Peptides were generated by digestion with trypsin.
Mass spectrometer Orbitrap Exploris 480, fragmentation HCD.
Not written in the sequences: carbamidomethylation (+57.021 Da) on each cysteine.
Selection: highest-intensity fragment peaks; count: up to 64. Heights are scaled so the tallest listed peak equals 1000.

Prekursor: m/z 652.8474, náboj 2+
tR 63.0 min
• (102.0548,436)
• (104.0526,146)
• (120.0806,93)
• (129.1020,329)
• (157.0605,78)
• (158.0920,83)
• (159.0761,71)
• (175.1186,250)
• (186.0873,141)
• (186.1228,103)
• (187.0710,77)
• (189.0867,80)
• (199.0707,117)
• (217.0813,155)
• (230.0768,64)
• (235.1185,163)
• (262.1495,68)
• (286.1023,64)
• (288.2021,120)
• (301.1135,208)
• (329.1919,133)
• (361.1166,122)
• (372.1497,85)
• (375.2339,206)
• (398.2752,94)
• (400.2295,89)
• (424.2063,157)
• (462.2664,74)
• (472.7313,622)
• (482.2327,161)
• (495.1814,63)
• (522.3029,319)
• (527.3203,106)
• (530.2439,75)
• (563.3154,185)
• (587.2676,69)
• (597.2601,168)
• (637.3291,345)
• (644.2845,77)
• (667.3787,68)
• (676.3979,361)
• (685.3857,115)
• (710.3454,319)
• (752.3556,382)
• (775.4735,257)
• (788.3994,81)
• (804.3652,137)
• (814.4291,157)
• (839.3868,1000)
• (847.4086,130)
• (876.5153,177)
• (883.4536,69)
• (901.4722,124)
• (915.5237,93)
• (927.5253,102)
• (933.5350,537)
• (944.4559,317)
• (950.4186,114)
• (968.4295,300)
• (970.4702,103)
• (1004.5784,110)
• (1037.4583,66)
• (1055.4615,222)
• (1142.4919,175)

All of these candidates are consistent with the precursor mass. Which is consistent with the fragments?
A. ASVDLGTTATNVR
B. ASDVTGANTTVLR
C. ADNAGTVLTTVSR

C. b and y ion matches: 2 for A, 3 for B and 13 for C.

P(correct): 0.99
Assigned peaks:
175.12 → y1
262.15 → y2
462.27 → y4
563.32 → y5
676.40 → y6
775.47 → y7
876.52 → y8
933.54 → y9
1004.58 → y10
187.07 → b2
301.11 → b3
372.15 → b4
944.46 → b10
158.09 → y1-NH3
915.52 → y9-H2O
159.08 → a2
Probable co-eluting peptide: LGKVEGTESSESDDFSLR (3+, m/z 652.64): y2 288.20, y3 375.23, b4 398.28, y4 522.30, b5 527.32, y5 637.33, b7 685.39, y6 752.36, b8 814.43, y7 839.39, y8 968.43, y9 1055.46, y10 1142.49